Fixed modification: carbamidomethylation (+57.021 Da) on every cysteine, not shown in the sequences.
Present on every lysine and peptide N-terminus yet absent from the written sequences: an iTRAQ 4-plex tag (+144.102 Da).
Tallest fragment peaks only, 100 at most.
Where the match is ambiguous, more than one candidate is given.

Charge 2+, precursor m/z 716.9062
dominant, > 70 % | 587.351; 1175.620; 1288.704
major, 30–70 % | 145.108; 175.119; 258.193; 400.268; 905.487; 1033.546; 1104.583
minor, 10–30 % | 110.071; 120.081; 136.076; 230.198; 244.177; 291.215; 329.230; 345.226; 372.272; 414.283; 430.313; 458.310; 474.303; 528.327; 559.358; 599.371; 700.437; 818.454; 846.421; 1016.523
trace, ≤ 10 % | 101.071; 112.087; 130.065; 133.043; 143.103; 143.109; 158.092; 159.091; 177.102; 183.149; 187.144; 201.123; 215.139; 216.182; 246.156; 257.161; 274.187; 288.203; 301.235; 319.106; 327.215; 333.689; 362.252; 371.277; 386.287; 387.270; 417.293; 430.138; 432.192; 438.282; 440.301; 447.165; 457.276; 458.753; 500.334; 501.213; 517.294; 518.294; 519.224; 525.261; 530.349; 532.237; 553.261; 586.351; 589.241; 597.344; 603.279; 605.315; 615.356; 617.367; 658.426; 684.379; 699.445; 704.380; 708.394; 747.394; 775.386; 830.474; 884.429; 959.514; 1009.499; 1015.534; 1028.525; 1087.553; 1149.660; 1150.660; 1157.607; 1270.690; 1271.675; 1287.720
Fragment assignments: y1 +R at 175.12, y2 +V at 274.19, y3 +L at 387.27, y4 +S at 474.30, y6 +AL at 658.43, y7 +C at 818.45, y8 +S at 905.49, y9 +Q at 1033.55, y10 +A at 1104.58, y11 +A at 1175.62, b1 +L at 258.19, b2 +A at 329.23, b3 +A at 400.27, b4 +Q at 528.33, b5 +S at 615.36, b6 +C at 775.39, b7 +A at 846.42, b8 +L at 959.51, y1-NH3 at 158.09, y2-NH3 at 257.16, y4-NH3 at 457.28, y9-H2O at 1015.53, y9-NH3 at 1016.52, y10-NH3 at 1087.55, y11-H2O at 1157.61, b5-H2O at 597.34, b9-H2O at 1028.53, a1 at 230.20, a2 at 301.24, a3 at 372.27, a4 at 500.33, a6 at 747.39, prec-NH3^2+ at 708.39, LS internal at 201.12, SCA internal at 319.11, SCAL internal at 432.19, AQSC internal at 447.17, Q immonium at 101.07, R-NH3 immonium at 112.09, C(cam) immonium at 133.04, cleaved tag at 145.11
Peptide call: LAAQSCALSLVR
Posterior probability: 0.99
Formula: C58[13C]3H109N18[15N]O18S | Calculated monoisotopic mass: 1431.7990 Da | Mass error: -0.8 ppm | Matched intensity: 55% | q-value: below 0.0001 | From protein: ATP-dependent RNA helicase A (Dhx9, O70133) | Position in protein: 239-250 | Organism: Mus musculus | Neutral mass: 1431.798 Da | Residues the ladder does not order: none

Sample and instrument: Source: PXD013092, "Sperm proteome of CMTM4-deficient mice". The origin of the sample is Mus musculus. Conditions of this sample: material: sperm; itraq mix: Cmtm4 knockout and wild type. Proteolytic enzyme: trypsin. Recorded on Q Exactive.